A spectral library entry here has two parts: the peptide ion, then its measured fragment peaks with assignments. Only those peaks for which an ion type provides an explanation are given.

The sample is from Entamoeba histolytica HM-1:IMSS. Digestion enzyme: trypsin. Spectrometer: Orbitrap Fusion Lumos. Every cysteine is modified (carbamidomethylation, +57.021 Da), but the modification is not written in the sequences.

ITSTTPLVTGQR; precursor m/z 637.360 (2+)
770.451(100) = y(7)
1059.578(42) = y(10)
187.144(23) = a(2)
215.139(18) = b(2)
871.498(17) = y(8)
972.545(13) = y(9)
1160.626(12) = y(11)
385.730(12) = y(7) 2+
461.247(11) = y(4)
197.128(9) = b(2)-H2O
175.119(8) = y(1)
560.315(8) = y(5)
284.160(7) = b(3)-H2O
673.399(5) = y(6)
486.256(5) = b(5)-H2O
385.208(4) = b(4)-H2O
171.076(4) = internal TS-H2O
753.425(4) = y(7)-NH3
360.199(4) = y(3)
189.087(3) = internal TS
427.248(3) = y(8)-H2O 2+
211.144(3) = internal PL
183.149(3) = internal PL-CO
436.254(2) = y(8) 2+
310.212(2) = internal PLV
444.221(2) = y(4)-NH3
ID confidence: very high, 99%

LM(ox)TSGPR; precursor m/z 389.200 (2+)
86.096(100) = immonium L/I
517.273(58) = y(5)
416.225(20) = y(4)
600.309(19) = y(6)-CH4SO
261.128(15) = b(2)
175.119(14) = y(1)
197.129(11) = b(2)-CH4SO
499.263(10) = y(5)-H2O
323.654(10) = y(6)-H2O 2+
664.309(9) = y(6)
357.201(8) = parent-CH4SO 2+
ID confidence: very high, 99%

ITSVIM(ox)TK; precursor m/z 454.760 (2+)
694.379(100) = y(6)
187.144(97) = a(2)
630.382(67) = y(6)-CH4SO
795.430(65) = y(7)
508.280(48) = y(4)
731.428(46) = y(7)-CH4SO
215.139(45) = b(2)
395.196(42) = y(3)
129.102(20) = y(1)-H2O
444.282(18) = y(4)-CH4SO
197.128(18) = b(2)-H2O
331.197(16) = y(3)-CH4SO
248.161(16) = y(2)
147.113(14) = y(1)
607.350(14) = y(5)
284.160(13) = b(3)-H2O
777.416(8) = y(7)-H2O
676.371(7) = y(6)-H2O
383.228(7) = b(4)-H2O
543.351(6) = y(5)-CH4SO
130.086(6) = y(1)-NH3
ID confidence: very high, 99%

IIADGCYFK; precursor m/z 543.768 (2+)
199.180(100) = a(2)
860.359(95) = y(7)
674.296(27) = y(5)
227.175(22) = b(2)
789.322(17) = y(6)
973.443(17) = y(8)
294.181(16) = y(2)
457.245(13) = y(3)
129.102(10) = y(1)-H2O
147.113(9) = y(1)
404.123(9) = internal ADGC
136.076(8) = immonium Y
120.081(5) = immonium F
333.086(5) = internal DGC
218.060(5) = internal GC
381.123(5) = internal GCY
617.273(4) = y(4)
157.133(3) = internal IA-CO
130.086(3) = y(1)-NH3
133.043(3) = immonium C(cam)
185.128(3) = internal IA
842.347(2) = y(7)-H2O
496.150(2) = internal DGCY
ID confidence: very high, 99%

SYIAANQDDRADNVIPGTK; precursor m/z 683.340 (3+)
402.235(100) = y(4)
223.108(94) = a(2)
251.103(50) = b(2)
842.915(32) = y(16) 2+
807.396(18) = y(15) 2+
364.187(12) = b(3)
899.457(11) = y(17) 2+
384.224(10) = y(4)-H2O
256.129(9) = internal PGT
771.878(8) = y(14) 2+
185.129(7) = internal IA
305.182(7) = y(3)
248.161(6) = y(2)
515.319(5) = y(5)
157.133(5) = internal IA-CO
249.160(4) = y(5)-H2O 2+
155.082(4) = internal PG
834.406(3) = y(16)-NH3 2+
230.150(3) = y(2)-H2O
593.315(3) = y(11) 2+
650.825(3) = y(12) 2+
714.855(3) = y(13) 2+
435.224(3) = b(4)
728.427(2) = y(7)
535.801(2) = y(10) 2+
1070.597(2) = y(10)
ID confidence: very high, 99%